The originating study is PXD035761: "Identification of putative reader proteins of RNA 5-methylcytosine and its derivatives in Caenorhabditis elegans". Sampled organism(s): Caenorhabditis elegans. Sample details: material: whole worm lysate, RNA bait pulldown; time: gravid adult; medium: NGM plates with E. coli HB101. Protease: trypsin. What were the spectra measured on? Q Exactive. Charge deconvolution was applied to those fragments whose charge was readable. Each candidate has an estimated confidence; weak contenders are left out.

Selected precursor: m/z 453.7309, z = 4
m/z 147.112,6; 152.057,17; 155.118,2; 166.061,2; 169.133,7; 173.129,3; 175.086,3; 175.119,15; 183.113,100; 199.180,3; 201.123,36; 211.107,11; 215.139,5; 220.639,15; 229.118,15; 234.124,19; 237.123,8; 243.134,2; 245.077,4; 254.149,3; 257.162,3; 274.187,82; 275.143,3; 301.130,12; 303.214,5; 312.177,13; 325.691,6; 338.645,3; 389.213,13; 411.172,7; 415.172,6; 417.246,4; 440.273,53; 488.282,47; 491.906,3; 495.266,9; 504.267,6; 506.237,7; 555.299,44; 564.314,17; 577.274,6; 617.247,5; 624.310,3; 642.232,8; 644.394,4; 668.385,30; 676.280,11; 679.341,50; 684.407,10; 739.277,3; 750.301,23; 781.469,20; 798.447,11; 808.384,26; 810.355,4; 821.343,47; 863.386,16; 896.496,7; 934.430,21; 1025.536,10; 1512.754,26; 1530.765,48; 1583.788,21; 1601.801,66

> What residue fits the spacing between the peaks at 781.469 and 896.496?
They sit 115.027 apart, and that matches aspartate (D) (residue mass 115.027).

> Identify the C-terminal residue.
Lysine, written K.

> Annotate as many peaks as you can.
y1 +K: 147.112
y2 +R: 303.214
y3 +H: 440.273
y3++: 220.639
y4 +D: 555.299
y5 +I: 668.385
y6 +L: 781.469
y7 +D: 896.496
y8 +E: 1025.536
y12: 1530.765
y13 +A: 1601.801
b2 +(-17.03)-QV: 211.107
b5 +AGR: 495.266
y5-H2O++: 325.691
y8-H2O++: 504.267
y12-H2O: 1512.754
y13-H2O: 1583.788
a2: 183.113
a3: 254.149
internal-DL-CO: 201.123
internal-DL: 229.118
internal-ED: 245.077
internal-GRYE: 506.237

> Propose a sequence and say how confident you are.
(-17.03)-QVAGRYEEDLIDHRK, very strong, 99%

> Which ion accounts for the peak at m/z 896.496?
The peak at m/z 896.496 is the ion y7, which here means the last 7 residues (DLIDHRK), charge 1+.

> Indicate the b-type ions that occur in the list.
b2 and b5.

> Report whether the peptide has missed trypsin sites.
Uncut after R5 and R14; total 2.